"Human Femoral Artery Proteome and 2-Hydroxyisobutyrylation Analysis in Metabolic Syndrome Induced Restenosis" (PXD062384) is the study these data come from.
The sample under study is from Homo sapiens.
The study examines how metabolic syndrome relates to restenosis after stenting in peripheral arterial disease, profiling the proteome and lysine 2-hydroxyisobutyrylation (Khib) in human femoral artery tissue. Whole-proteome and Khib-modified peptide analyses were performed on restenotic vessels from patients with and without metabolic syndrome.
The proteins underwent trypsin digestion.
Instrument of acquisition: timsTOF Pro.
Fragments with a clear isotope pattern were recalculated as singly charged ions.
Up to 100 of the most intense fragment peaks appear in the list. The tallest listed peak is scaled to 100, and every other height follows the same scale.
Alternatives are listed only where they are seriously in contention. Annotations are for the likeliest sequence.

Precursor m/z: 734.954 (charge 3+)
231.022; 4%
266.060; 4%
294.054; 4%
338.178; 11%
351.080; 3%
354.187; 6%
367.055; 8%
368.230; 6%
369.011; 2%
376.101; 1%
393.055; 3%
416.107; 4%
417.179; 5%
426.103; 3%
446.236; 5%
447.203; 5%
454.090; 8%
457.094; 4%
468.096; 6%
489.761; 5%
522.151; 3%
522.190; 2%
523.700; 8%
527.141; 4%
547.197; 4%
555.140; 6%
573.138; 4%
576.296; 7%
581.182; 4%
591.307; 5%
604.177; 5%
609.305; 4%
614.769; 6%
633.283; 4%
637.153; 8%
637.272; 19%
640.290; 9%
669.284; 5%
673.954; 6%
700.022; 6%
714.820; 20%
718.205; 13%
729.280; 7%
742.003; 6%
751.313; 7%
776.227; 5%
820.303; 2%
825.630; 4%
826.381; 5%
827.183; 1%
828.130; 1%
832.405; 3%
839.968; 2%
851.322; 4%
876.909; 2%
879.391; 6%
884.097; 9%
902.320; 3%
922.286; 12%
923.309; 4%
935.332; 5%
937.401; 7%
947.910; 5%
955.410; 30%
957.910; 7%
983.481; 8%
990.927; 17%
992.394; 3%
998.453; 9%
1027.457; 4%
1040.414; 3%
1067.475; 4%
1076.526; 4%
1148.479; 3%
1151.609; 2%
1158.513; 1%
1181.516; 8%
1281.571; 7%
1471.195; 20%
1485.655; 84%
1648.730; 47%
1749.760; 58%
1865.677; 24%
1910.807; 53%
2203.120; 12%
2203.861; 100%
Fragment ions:
338.18,y2
609.31,y4
1281.57,y10
714.82,y11++
1485.66,y12
1648.73,y13
1749.76,y14
955.41,y15++
637.27,y15+++
990.93,y16++
294.05,b2
454.09,b3
555.14,b4
718.21,b5
922.29,b7
1865.68,b15
591.31,y4-H2O
266.06,a2
527.14,a4
729.28,precursor-NH3+++
Best match: C[+119.0041]AC[+57.0215]TYGFTGPQC[+57.0215]ERDYR
Est. probability: 90%
Formula: C89H131N27O31S4 | Explained intensity: 45% | Bond coverage: 9 of 16 | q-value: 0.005 | Species: Homo sapiens | Observed mass: 2201.840 Da